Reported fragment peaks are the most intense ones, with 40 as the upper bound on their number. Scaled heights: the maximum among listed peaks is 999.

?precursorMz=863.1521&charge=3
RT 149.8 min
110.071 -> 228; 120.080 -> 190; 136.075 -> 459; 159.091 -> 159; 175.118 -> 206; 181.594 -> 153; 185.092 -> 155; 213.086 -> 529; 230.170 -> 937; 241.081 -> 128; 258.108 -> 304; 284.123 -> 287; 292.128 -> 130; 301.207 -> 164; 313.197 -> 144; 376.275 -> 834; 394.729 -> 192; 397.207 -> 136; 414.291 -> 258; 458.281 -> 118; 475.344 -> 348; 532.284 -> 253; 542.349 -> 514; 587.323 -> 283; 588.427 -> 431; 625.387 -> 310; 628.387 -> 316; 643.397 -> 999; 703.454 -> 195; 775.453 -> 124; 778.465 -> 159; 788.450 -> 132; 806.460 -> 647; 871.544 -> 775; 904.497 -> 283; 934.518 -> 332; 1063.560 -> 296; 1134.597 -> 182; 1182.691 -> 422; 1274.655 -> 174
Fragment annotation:
643.397  b4
230.170  cleaved tag
376.275  y1
871.544  y6
806.460  b5
213.086  int. PD
542.349  b3
136.075  imm. Y
588.427  y3
1182.691  y9
475.344  y2
934.518  b6
625.387  b4-H2O
258.108  int. QE
1063.560  b7
284.123  int. PAD
414.291  b2
703.454  y4
1134.597  b8
1274.655  b10-H2O
301.207  b1
778.465  a5
185.092  int. PD-CO
397.207  int. PADL
788.450  b5-H2O
292.128  int. YQ
Candidate peptides: {"[TMT6plex]-AIQTYQEAASLPDVPADLVK[TMT6plex]": 0.99}
Modifications: a TMT 6/10/11-plex tag on the N-terminus and a TMT 6/10/11-plex tag on K20; Chemical formula: C111[13C]8H193N25[15N]2O36; Monoisotopic mass: 2586.4311 Da; Share of listed intensity explained: 78%; Backbone bonds with an ion: 14 of 19; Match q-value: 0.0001; Taxon: Sus scrofa; Neutral mass: 2586.434 Da; Residues whose order the peaks leave open: A9-L11, P12-V14, P15-A16

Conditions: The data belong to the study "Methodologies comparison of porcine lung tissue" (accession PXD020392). Species: Sus scrofa domesticus. Conditions of this sample: material: lung tissue; tmt mix: control and hydrogen sulfide inhalation lung samples; fraction: fraction 4. Digestion: trypsin. The spectra come from Orbitrap Fusion Lumos, and fragmentation was by HCD.